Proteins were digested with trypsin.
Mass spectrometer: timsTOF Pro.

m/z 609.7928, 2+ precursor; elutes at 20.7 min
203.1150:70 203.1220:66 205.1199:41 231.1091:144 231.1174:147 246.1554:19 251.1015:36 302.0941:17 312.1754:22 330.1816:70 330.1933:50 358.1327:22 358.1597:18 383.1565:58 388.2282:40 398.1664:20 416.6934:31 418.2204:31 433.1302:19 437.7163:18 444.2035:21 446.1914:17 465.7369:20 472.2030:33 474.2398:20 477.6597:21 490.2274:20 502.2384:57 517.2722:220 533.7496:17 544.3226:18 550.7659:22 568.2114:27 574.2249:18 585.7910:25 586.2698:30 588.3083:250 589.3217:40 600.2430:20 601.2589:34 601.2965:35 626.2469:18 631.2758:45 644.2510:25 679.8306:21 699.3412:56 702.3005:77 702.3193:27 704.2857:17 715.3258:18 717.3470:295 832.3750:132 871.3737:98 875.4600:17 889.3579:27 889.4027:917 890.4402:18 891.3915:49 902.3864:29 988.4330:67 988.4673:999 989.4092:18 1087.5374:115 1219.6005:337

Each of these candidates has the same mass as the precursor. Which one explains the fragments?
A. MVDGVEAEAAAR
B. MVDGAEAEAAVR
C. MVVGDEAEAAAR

Chosen: C (MVVGDEAEAAAR). Ion types: b and y; matched: 12 for A, 3 for B and 16 for C.

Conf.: near certain, 99%
Marked peaks: y10 at 988.4673 | y9 at 889.4027 | y7 at 717.3470 | y6 at 588.3083 | y5 at 517.2722 | b2 at 231.1174 | y8 at 832.3750 | y11 at 1087.5374 | y9-H2O at 871.3737 | b3 at 330.1816 | a2 at 203.1220 | b5 at 502.2384 | y7-H2O at 699.3412 | b6 at 631.2758 | y4 at 388.2282 | y8++ at 416.6934 | b9 at 902.3864 | b7 at 702.3193 | b3-H2O at 312.1754 | a5 at 474.2398 | y2 at 246.1554